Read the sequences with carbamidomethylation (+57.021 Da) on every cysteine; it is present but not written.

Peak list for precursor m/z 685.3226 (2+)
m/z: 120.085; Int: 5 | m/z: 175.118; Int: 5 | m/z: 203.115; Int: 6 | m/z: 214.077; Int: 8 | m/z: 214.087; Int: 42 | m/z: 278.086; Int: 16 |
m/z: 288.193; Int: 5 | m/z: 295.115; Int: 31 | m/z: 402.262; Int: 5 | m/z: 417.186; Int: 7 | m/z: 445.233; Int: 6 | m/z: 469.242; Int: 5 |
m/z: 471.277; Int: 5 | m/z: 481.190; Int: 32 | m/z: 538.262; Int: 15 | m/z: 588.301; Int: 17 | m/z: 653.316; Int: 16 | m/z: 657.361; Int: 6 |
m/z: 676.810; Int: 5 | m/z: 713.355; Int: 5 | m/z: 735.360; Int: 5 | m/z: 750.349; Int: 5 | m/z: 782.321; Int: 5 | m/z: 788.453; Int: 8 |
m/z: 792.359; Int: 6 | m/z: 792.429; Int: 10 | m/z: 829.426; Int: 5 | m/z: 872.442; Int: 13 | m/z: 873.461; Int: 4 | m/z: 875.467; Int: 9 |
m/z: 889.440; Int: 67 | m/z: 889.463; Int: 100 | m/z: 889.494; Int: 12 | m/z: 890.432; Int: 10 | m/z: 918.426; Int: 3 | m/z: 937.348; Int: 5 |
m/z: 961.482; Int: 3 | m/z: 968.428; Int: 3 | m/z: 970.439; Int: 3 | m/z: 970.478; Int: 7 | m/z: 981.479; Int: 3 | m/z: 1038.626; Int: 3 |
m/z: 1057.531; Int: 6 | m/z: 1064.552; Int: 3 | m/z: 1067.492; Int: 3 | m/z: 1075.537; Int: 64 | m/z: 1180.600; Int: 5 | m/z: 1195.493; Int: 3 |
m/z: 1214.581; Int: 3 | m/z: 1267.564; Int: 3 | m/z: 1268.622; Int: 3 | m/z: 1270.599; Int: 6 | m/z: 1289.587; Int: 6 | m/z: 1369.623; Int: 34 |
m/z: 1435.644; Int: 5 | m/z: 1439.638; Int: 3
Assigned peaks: 175.118 = y(1) +R; 588.301 = y(5); 889.463 = y(8) +PGF; 445.233 = y(8)^2; 1075.537 = y(9) +W; 538.262 = y(9)^2; 295.115 = b(2) +FM[Oxidation]; 481.190 = b(3) +W; 782.321 = b(6) +PGF; 872.442 = y(8)-NH3; 1057.531 = y(9)-H2O; 676.810 = prec-NH3^2
Putative peptide: FM[Oxidation]WPGFGENLR
ID confidence: high, 90%
PTMs: oxidation on M2; Mass error: +1.6 ppm; Protein: phosphoenolpyruvate carboxykinase (GTP) (D915_000563, A0A4E0RNQ1); Taxon: Fasciola hepatica

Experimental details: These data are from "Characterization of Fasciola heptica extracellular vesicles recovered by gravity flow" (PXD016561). The origin of the sample is Fasciola hepatica. Recorded for this sample: material: extracellular vesicles from excretory-secretory products; time: adult stage, 5 h culture; extract: gravity flow dialysis isolation. Digest: trypsin.